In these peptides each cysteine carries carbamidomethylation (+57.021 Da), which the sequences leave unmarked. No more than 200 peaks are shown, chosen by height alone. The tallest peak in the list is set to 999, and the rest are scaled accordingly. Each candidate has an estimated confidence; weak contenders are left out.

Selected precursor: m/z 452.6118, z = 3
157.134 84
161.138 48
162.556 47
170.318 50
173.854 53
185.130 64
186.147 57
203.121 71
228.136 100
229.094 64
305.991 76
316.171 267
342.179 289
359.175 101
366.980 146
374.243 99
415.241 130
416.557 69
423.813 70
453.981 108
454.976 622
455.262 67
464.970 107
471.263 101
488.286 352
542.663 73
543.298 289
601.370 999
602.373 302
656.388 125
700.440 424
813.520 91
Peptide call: LAMVQLVLNNLK (0.99)
Modified residues: none; Elemental formula: C61H110N16O16S; Cleavages seen: 8 of 11; From protein: DmX-like protein 1 (DMXL1, Q9Y485); Protein positions: 2492-2503; Neutral mass: 1354.814 Da; Order not fixed by the main ion series: L1-A2, N10-K12
Ions assigned: y3 = 374.243; y4 = 488.286; y5 = 601.370; y6 = 700.440; y7 = 813.520; b2 = 185.130; b3 = 316.171; b4 = 415.241; b5 = 543.298; b6 = 656.388; y4-17 = 471.263; a2 = 157.134; internal VQ = 228.136; internal NN = 229.094; internal LNN = 342.179; internal MVQ = 359.175; internal LNNL = 455.262; y5 13C = 602.373

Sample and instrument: The sample under study is from Homo sapiens. The proteins underwent trypsin digestion. Fragmentation was carried out by HCD.